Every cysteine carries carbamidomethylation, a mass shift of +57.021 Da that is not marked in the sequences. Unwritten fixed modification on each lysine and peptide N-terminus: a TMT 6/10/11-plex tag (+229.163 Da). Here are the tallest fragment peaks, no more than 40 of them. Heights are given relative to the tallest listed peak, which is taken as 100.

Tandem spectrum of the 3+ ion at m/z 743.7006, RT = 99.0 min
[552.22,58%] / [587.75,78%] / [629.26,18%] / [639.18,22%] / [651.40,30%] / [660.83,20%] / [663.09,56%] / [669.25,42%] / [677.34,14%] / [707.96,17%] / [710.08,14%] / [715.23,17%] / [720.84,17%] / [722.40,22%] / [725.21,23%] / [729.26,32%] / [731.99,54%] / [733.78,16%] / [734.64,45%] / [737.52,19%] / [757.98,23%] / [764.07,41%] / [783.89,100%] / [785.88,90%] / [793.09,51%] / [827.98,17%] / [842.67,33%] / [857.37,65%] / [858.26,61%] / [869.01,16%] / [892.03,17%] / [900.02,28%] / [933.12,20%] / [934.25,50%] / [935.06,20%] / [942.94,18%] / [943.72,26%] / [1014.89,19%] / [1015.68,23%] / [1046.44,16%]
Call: CMLGEILGAYQTPDFER, probability 90%
Mods: only the fixed ones | Molecular formula: C95[13C]4H154N23[15N]O30S2 | Precursor mass error: -0.4 ppm | Explained intensity: 33% | From protein: Myosin phosphatase Rho-interacting protein (Mprip, Q5SWZ5) | Residues: 1548-1564 | Organism: Mus musculus | Neutral mass: 2228.080 Da | Order not shown by the fragments: C1-I6, P13-R17
Annotated peaks: 663.09 y5, 764.07 y6 +T, 892.03 y7 +Q, 933.12 b6, 1046.44 b7 +L, 552.22 b8++ +G, 587.75 b9++ +A, 669.25 b10++ +Y, 783.89 b12++ +QT, 737.52 precursor-H2O+++

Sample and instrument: In terms of species, the sample is from Mus musculus. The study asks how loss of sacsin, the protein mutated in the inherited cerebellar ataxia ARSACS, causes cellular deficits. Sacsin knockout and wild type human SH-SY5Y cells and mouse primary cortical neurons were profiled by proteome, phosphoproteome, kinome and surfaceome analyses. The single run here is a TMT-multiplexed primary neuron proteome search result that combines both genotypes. Cleaved with trypsin. Acquired with CID fragmentation. Fragments were measured at unit resolution, so match them within 0.5 m/z.